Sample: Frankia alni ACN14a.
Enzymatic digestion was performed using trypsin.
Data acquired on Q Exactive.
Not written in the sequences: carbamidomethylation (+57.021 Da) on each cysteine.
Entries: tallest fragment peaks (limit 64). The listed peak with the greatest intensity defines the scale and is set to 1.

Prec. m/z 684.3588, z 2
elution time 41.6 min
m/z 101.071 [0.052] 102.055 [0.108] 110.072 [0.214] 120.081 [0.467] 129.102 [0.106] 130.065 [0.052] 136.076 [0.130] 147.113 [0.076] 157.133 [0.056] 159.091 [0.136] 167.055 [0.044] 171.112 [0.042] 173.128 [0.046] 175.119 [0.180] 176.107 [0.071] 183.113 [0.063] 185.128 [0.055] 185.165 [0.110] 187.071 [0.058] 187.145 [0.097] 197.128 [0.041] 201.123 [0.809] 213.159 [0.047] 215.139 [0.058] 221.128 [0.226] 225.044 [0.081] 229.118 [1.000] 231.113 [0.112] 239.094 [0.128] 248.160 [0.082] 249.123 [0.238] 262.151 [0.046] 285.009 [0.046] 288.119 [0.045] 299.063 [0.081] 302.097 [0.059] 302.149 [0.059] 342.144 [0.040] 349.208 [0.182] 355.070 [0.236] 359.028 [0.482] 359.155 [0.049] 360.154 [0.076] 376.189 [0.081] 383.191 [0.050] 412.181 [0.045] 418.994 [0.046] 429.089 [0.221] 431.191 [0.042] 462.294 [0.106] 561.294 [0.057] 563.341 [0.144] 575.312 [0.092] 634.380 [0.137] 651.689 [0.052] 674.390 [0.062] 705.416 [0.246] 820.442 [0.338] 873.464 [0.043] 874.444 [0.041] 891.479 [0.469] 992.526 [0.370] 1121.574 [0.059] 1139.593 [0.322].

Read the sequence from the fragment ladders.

Precursor neutral mass is 1366.703 Da (m/z 684.3588, charge state 2+).

y series | from C-terminus | start H2O + H+ (19.018):
y1 147.113: +128.095 = K
y2 248.160: +101.047 = T
y3 349.208: +101.048 = T
y4 462.294: +113.086 = L/I
y5 563.341: +101.047 = T
y6 634.380: +71.039 = A
y7 705.416: +71.036 = A
y8 820.442: +115.026 = D
y9 891.479: +71.037 = A
y10 992.526: +101.047 = T
y11 1139.593: +147.067 = F
Step from the last y ion to MH+: 228.12 = maybe D + L/I, or E + V; order not shown

b ladder as read from the N-terminus, with a proton (1.007) as the base:
b2 229.118: +228.111 = maybe D + L/I, or E + V, or M + P; order not shown
b3 376.189: +147.071 = F

That gives [gap 228.111]FTADAATLTTK; these steps do not settle the rest. L stands for leucine or isoleucine, which have the same mass.

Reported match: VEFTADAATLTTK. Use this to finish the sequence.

228.111: VE, 228.111 by calculation
Peptide mass: 1366.698 Da (calculated).

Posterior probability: 99%
Assigned peaks:
| m/z | ion |
|---|---|
| 102.055 | imm. E |
| 120.081 | imm. F |
| 129.102 | y1-18 |
| 147.113 | y1 |
| 187.071 | internal-AD |
| 187.145 | internal-TL-28 |
| 197.128 | internal-TL-18 |
| 201.123 | a2 |
| 215.139 | internal-TL |
| 221.128 | internal-FT-28 |
| 229.118 | b2 |
| 231.113 | internal-FT-18 |
| 248.160 | y2 |
| 249.123 | internal-FT |
| 288.119 | internal-TAD |
| 349.208 | y3 |
| 359.155 | internal-TADA |
| 376.189 | b3 |
| 462.294 | y4 |
| 561.294 | y11-18^2 |
| 563.341 | y5 |
| 634.380 | y6 |
| 705.416 | y7 |
| 820.442 | y8 |
| 873.464 | y9-18 |
| 874.444 | y9-17 |
| 891.479 | y9 |
| 992.526 | y10 |
| 1121.574 | y11-18 |
| 1139.593 | y11 |